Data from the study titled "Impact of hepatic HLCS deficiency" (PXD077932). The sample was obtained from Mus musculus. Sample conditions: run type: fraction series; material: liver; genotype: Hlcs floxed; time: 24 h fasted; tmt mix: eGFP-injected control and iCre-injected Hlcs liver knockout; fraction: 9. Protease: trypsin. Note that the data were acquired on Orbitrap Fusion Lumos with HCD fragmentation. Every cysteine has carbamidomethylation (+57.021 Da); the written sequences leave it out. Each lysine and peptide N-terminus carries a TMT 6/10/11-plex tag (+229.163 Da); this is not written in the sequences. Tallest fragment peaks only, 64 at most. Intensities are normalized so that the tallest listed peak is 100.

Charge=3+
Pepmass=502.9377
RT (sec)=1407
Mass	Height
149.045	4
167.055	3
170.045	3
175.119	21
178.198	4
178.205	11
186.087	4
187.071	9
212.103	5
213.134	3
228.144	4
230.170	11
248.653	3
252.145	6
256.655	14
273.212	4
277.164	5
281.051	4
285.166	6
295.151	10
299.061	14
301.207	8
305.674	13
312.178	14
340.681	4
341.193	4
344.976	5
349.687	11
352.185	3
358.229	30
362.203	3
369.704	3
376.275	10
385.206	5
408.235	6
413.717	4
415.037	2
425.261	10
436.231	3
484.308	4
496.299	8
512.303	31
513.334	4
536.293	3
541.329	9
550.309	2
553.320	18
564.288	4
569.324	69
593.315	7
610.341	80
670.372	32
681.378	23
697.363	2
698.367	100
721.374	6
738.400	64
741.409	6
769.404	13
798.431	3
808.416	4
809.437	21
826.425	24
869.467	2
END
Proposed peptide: AGPGGEAGAGGALHR 0.99
Modified residues: only the fixed ones
Bond coverage: 13 of 14
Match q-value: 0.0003
Precursor neutral mass: 1505.791 Da
Labelled peaks:
175.119  y1 +R
312.178  y2 +H
425.261  y3 +L
213.134  y3++
496.299  y4 +A
248.653  y4++
553.320  y5 +G
277.164  y5++
610.341  y6 +G
305.674  y6++
681.378  y7 +A
341.193  y7++
738.400  y8 +G
369.704  y8++
809.437  y9 +A
301.207  b1 +A
358.229  b2 +G
512.303  b4 +PG
569.324  b5 +G
698.367  b6 +E
769.404  b7 +A
826.425  b8 +G
295.151  y2-NH3
408.235  y3-NH3
536.293  y5-NH3
593.315  y6-NH3
721.374  y8-NH3
808.416  b8-H2O
273.212  a1
484.308  a4
541.329  a5
670.372  a6
741.409  a7
798.431  a8
186.087  internal-GAG
187.071  internal-GE
212.103  internal-GPG
230.170  cleaved tag